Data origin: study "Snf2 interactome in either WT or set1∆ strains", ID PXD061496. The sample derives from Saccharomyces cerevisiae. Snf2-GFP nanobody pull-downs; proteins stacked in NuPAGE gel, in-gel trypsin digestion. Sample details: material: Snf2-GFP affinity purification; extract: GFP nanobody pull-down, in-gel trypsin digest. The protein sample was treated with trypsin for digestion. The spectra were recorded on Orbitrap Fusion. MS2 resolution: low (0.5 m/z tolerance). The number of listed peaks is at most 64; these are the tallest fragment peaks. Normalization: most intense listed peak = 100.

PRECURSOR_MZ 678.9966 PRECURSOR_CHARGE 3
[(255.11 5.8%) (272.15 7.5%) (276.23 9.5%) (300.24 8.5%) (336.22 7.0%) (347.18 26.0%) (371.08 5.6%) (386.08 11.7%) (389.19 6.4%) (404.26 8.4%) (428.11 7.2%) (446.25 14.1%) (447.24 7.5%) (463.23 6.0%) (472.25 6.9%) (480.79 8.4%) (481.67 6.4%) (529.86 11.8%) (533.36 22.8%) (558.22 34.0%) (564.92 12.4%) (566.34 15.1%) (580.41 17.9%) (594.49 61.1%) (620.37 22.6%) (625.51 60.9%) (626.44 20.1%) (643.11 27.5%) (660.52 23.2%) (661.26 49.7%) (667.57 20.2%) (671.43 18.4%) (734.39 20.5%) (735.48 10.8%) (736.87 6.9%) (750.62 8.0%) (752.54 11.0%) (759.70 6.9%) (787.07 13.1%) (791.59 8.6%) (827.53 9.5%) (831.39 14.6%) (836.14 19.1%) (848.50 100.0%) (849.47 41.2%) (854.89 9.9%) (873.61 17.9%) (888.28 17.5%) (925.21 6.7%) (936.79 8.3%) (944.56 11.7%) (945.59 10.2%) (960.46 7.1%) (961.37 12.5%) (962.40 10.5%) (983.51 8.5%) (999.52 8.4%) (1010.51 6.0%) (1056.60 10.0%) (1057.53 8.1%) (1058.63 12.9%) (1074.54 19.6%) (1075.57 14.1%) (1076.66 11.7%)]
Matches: {"[Carbamidomethyl]-C[Carbamidomethyl]LNLISDSNINNSSVAEK": "favoured, 65%", "other": "outside chance, 35%"}
What each peak is:
[(255.11 5.8%)(unknown) (272.15 7.5%)(unknown) (276.23 9.5%)(y2) (300.24 8.5%)(unknown) (336.22 7.0%)(b5^2+) (347.18 26.0%)(y3) (371.08 5.6%)(unknown) (386.08 11.7%)(unknown) (389.19 6.4%)(unknown) (404.26 8.4%)(unknown) (428.11 7.2%)(b3-NH3) (446.25 14.1%)(y4) (447.24 7.5%)(unknown) (463.23 6.0%)(unknown) (472.25 6.9%)(y9-H2O^2+) (480.79 8.4%)(unknown) (481.67 6.4%)(unknown) (529.86 11.8%)(unknown) (533.36 22.8%)(y5) (558.22 34.0%)(b4) (564.92 12.4%)(unknown) (566.34 15.1%)(unknown) (580.41 17.9%)(unknown) (594.49 61.1%)(b10^2+) (620.37 22.6%)(y6) (625.51 60.9%)(unknown) (626.44 20.1%)(unknown) (643.11 27.5%)(unknown) (660.52 23.2%)(unknown) (661.26 49.7%)(unknown) (667.57 20.2%)(unknown) (671.43 18.4%)(b5) (734.39 20.5%)(y7) (735.48 10.8%)(y7 isotope) (736.87 6.9%)(unknown) (750.62 8.0%)(unknown) (752.54 11.0%)(unknown) (759.70 6.9%)(unknown) (787.07 13.1%)(unknown) (791.59 8.6%)(unknown) (827.53 9.5%)(unknown) (831.39 14.6%)(y8-NH3) (836.14 19.1%)(b15-H2O^2+) (848.50 100.0%)(y8) (849.47 41.2%)(y8 isotope) (854.89 9.9%)(unknown) (873.61 17.9%)(unknown) (888.28 17.5%)(unknown) (925.21 6.7%)(unknown) (936.79 8.3%)(unknown) (944.56 11.7%)(y9-NH3) (945.59 10.2%)(unknown) (960.46 7.1%)(b8) (961.37 12.5%)(unknown) (962.40 10.5%)(unknown) (983.51 8.5%)(unknown) (999.52 8.4%)(unknown) (1010.51 6.0%)(unknown) (1056.60 10.0%)(unknown) (1057.53 8.1%)(unknown) (1058.63 12.9%)(unknown) (1074.54 19.6%)(b9) (1075.57 14.1%)(unknown) (1076.66 11.7%)(unknown)]